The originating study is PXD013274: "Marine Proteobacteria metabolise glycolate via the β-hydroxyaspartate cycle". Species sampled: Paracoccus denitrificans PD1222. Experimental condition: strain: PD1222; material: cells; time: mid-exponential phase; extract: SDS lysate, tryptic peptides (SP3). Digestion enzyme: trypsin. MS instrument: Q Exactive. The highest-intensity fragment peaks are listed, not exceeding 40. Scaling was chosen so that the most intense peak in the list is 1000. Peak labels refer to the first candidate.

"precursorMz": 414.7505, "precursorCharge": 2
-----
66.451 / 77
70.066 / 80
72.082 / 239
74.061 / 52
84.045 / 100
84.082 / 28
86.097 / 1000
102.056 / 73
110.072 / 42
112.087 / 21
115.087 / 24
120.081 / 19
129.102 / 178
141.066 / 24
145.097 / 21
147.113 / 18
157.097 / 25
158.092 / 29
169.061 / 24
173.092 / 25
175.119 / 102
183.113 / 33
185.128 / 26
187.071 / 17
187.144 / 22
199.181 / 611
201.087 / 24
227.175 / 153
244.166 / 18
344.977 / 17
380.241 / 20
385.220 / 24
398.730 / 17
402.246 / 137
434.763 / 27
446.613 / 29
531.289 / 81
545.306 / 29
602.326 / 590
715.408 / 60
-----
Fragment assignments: L/I immonium 86.097, a(2) 199.181, y(6) 602.326, b(2) 227.175, y(4) 402.246, y(1) 175.119, E-18 immonium 84.045, y(5) 531.289, E immonium 102.056, y(7) 715.408, y(1)-17 158.092, internal-IA 185.128, internal-AE-28 173.092, internal-EG-18 169.061, y(4)-17 385.220, internal-AE 201.087, R-17 immonium 112.087, internal-EG 187.071
Candidates, best first:
#1 LIAEGGLR	0.99
Mods: none
Mass error: -0.1 ppm
Protein match: Tyrosine--tRNA ligase (tyrS, A1B3B3)
Organism: Paracoccus denitrificans
Observed mass: 827.486 Da
Residues whose order the peaks leave open: G5-L7